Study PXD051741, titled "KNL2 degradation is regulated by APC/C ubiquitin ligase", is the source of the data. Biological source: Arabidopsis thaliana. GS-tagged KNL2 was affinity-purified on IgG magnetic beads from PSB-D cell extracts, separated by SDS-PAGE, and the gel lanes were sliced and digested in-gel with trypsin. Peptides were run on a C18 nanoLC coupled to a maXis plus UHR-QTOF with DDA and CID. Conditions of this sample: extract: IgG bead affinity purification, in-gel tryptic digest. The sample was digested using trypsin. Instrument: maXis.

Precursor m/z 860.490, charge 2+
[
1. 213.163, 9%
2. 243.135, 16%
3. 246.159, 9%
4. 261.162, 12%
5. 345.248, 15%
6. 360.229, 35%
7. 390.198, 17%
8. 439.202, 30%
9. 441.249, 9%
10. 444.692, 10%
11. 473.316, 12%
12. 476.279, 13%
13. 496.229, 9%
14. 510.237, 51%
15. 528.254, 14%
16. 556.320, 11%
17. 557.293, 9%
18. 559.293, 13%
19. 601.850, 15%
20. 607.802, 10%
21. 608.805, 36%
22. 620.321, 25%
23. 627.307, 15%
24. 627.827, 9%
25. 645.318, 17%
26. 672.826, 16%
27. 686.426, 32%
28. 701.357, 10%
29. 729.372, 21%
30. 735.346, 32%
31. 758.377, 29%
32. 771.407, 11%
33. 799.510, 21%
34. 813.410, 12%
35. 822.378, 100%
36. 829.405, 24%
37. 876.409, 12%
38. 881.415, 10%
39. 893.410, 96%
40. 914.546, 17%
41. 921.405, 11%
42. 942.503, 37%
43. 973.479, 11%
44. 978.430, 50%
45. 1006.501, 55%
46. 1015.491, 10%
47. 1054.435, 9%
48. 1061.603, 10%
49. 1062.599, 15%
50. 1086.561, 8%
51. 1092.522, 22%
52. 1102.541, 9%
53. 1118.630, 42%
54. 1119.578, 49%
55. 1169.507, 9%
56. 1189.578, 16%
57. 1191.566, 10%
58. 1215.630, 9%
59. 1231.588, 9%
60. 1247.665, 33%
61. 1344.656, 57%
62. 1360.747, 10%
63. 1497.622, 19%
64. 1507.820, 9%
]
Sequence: VIFLEGFDIPLMVVK
How sure: 99%
Modifications: none | Molecular formula: C84H134N16O20S | Calculated monoisotopic mass: 1718.9681 Da | Explained intensity: 18% | Bonds covered: 9 of 14 | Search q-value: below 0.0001 | Residues whose order the peaks leave open: V1-I2, P10-M12, V13-K15
Fragment matches: 213.163 b2; 345.248 y3; 360.229 b3; 473.316 b4; 686.426 y6; 799.510 y7; 914.546 y8; 1061.603 y9; 1118.630 y10; 1247.665 y11; 1360.747 y12; 1507.820 y13
Probably mixed in: IESIDSLTNLEEIILASDGAM(ox)VAR (3+, m/z 859.44): 243.135 b2; 620.321 y6; 735.346 y7; 822.378 y8; 893.410 y9; 973.479 b9; 1006.501 y10; 1086.561 b10; 1119.578 y11; 1344.656 b12